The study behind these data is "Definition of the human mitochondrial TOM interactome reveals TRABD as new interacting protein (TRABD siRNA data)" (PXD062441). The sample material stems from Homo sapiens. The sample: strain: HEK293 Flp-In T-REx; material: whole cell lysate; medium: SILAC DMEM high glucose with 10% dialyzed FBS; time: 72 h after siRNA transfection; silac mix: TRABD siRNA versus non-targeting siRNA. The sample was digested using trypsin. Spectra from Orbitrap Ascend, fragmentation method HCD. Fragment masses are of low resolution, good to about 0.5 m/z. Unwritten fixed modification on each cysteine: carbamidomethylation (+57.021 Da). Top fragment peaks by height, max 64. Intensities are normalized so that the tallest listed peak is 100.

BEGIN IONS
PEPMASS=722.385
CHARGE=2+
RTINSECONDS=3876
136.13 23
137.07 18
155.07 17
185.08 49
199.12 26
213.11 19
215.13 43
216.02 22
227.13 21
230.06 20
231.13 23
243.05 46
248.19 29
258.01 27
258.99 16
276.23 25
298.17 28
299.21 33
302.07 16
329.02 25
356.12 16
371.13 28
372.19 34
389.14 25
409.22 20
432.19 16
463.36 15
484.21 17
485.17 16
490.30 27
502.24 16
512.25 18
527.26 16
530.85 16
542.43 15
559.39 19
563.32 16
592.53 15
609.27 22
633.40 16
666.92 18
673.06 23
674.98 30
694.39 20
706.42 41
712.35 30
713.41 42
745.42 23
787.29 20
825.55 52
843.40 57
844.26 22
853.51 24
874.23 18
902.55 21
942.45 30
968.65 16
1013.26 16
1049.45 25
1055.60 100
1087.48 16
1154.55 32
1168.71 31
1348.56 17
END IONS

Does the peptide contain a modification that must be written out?
Yes (a heavy SILAC label on R12).

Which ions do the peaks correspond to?
y1 = 185.08 | y2 = 299.21 | y4 = 527.26 | y6 = 712.35 | y7 = 843.40 | y8 = 942.45 | y9 = 1055.60 | y10 = 1168.71 | b2 = 276.23 | b3 = 389.14 | b4 = 502.24 | y6-H2O = 694.39 | b3-H2O = 371.13 | b3-NH3 = 372.19 | b4-H2O = 484.21 | a2 = 248.19 | precursor-H2O++ = 713.41 | y7 isotope = 844.26

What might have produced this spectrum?
QFILVMNALDNR(+10)
Estimated probability: 99%
Alternatives: none

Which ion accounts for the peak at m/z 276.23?
The signal at m/z 276.23 corresponds to b2, namely the first 2 residues (QF), charge 1+.

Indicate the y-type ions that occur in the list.
y1, y2, y4, y6, y7, y8, y9 and y10.

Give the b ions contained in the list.
b2, b3 and b4.